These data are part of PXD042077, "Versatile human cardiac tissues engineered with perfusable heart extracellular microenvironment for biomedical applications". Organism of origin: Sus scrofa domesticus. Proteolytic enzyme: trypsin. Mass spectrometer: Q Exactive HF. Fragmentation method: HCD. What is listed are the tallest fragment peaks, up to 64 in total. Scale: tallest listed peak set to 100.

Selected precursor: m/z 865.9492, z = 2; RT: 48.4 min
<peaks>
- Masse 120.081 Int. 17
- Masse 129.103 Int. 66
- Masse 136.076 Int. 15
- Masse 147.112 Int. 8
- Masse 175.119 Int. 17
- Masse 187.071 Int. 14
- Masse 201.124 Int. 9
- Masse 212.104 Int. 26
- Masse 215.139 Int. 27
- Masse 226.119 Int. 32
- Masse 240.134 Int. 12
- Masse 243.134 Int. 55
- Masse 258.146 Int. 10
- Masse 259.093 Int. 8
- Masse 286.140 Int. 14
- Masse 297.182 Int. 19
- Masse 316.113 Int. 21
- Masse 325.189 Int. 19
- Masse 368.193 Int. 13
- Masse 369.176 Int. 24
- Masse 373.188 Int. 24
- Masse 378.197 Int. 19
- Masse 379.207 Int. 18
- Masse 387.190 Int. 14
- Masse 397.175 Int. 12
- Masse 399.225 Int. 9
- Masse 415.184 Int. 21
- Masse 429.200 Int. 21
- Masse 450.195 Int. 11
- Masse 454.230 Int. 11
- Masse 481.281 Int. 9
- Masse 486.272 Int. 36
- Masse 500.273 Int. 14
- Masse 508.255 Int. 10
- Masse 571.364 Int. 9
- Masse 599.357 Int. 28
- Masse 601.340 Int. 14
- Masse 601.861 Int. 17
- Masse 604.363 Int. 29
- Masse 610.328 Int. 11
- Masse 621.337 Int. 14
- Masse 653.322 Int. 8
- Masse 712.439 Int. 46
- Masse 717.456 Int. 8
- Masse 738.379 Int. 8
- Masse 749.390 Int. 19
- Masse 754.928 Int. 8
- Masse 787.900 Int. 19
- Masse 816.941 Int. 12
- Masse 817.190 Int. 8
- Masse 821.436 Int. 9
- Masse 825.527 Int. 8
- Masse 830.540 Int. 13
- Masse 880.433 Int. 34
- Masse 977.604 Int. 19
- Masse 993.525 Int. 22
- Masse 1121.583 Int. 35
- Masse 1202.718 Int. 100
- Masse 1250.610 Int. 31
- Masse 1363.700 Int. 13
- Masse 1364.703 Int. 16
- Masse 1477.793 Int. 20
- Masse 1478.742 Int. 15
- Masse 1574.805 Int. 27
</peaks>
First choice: [Carbamidomethyl]-VPNLEQLMQLEFGR (confidence 90%)
Modified residues: carbamidomethylation on the N-terminus | Elemental formula: C76H123N21O23S | Monoisotopic mass: 1729.8821 Da | Mass error: +1.0 ppm | Explained intensity: 38% | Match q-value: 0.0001 | Observed mass: 1729.884 Da | Residues whose order the peaks leave open: P2-N3, F12-G13
What each peak is:
| m/z | ion |
|---|---|
| 129.103 | a(1) |
| 486.272 | internal LMQL |
| 1121.583 | y(9) |
| 880.433 | y(7) |
| 1250.610 | y(10) |
| 1574.805 | y(13) |
| 373.188 | internal QLM |
| 993.525 | y(8) |
| 749.390 | y(6) |
| 325.189 | internal PNL |
| 787.900 | y(13)(2+) |
| 379.207 | y(3) |
| 120.081 | immonium F |
| 175.119 | y(1) |
| 1364.703 | y(11) iso1 |
| 621.337 | y(5) |
| 368.193 | b(3) |
| 1363.700 | y(11) |
| 454.230 | internal PNLE |
| 610.328 | b(5) |
| 508.255 | y(4) |
| 481.281 | b(4) |
| 738.379 | b(6) |